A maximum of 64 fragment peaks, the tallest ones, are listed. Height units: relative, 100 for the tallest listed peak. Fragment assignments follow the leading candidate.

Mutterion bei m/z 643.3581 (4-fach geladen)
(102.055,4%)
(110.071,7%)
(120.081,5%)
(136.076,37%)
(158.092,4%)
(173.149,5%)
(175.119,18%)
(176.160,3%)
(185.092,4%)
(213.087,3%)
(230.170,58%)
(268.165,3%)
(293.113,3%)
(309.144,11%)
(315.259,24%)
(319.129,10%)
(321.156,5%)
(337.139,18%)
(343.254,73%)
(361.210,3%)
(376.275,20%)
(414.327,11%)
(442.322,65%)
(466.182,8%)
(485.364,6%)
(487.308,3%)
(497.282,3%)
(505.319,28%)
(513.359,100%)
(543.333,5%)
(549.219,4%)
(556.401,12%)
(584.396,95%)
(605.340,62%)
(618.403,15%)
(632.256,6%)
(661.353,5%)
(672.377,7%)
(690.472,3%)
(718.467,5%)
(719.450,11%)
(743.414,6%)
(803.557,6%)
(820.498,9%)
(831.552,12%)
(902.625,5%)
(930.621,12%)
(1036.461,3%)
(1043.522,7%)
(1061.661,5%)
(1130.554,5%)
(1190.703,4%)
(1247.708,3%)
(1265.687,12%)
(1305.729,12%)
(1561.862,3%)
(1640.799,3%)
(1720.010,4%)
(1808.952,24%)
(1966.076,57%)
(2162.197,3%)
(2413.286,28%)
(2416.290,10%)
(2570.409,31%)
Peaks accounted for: 102.055 is immonium E, 136.076 is immonium Y, 158.092 is y1-NH3, 175.119 is y1, 230.170 is intact tag, 268.165 is internal PVA, 321.156 is y2-NH3, 361.210 is b1, 605.340 is y5, 661.353 is internal DGK[TMT6plex]M, 690.472 is a2, 718.467 is b2, 803.557 is a3, 831.552 is b3, 902.625 is a4, 930.621 is b4, 1061.661 is b5, 1190.703 is b6, 1265.687 is y9, 1305.729 is b7, 1640.799 is y12, 1720.010 is b9, 1966.076 is b11, 2162.197 is b13, 2570.409 is precursor
What it could be: {"[TMT6plex]-MK[TMT6plex]LVMEDGK[TMT6plex]MDPVAYR": 0.99}
Modified residues: a TMT 6/10/11-plex tag on the N-terminus, a TMT 6/10/11-plex tag on K2 and a TMT 6/10/11-plex tag on K9
Calculated mass: 2569.4039 Da
Precursor error: -0.2 ppm
Intensity explained: 36%
Backbone bonds with an ion: 11 of 15
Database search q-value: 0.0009
From protein: Glutamine--tRNA ligase (QARS1, P47897)
Residues the ladder does not order: G8-K9, M10-D11, P12-V13, A14-Y15

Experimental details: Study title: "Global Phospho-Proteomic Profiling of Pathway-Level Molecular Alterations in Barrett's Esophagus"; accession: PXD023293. The sample was taken from Homo sapiens. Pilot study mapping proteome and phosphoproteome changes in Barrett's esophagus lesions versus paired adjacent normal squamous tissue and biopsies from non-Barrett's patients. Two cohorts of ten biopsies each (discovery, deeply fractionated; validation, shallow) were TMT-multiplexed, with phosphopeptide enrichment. Digest: trypsin. Instrument of acquisition: Q Exactive HF-X. Charge deconvolution was applied to those fragments whose charge was readable.